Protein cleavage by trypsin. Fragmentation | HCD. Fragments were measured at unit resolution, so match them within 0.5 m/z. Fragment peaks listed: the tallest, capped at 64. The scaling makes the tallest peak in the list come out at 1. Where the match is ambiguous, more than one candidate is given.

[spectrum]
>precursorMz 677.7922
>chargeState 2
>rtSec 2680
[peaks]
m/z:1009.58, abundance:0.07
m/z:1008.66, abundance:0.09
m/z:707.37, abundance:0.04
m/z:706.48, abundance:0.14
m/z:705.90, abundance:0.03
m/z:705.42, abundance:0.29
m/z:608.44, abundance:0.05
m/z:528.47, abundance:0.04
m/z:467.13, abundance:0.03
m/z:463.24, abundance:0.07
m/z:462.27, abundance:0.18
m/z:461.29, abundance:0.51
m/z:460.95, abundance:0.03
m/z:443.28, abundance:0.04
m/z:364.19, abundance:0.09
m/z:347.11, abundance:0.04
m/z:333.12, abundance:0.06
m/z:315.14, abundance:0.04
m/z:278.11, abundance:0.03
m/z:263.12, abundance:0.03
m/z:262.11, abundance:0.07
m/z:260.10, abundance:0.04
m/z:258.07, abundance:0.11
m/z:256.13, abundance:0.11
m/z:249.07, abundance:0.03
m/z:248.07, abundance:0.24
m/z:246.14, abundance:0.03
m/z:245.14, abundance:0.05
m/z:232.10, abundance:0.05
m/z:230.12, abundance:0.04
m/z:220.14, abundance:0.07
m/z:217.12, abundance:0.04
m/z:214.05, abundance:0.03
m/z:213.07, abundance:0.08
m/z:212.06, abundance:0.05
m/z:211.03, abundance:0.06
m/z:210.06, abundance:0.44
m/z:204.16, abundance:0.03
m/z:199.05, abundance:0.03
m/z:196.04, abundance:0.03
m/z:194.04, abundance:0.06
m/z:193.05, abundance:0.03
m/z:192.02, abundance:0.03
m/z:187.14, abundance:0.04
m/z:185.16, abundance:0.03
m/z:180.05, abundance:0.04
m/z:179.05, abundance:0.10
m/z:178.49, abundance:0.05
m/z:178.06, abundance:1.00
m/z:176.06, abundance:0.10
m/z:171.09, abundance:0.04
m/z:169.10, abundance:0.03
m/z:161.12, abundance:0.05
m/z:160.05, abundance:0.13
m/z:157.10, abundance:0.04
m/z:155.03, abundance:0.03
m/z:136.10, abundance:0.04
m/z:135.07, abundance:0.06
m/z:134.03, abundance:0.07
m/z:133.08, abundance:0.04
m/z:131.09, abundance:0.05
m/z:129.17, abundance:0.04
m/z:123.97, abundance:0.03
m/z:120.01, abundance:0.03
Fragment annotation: 204.16 (y2), 364.19 (y3), 461.29 (y4), 608.44 (y5), 705.42 (y6), 1008.66 (y9), 248.07 (b2), 129.17 (y1-H2O), 187.14 (y2-NH3), 443.28 (y4-H2O), 230.12 (b2-H2O), 220.14 (a2), 462.27 (y4 iso1), 1009.58 (y9 iso1)
Possible identities:
1. SC(+57.02)VSTDPFPC(+57.02)GK, probability 0.99
Modified residues: carbamidomethylation on C2 and carbamidomethylation on C10
Precursor mass error: +0.4 ppm
Explained intensity: 32%
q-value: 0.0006
Residues the ladder does not order: S1-C2, S4-D6, G11-K12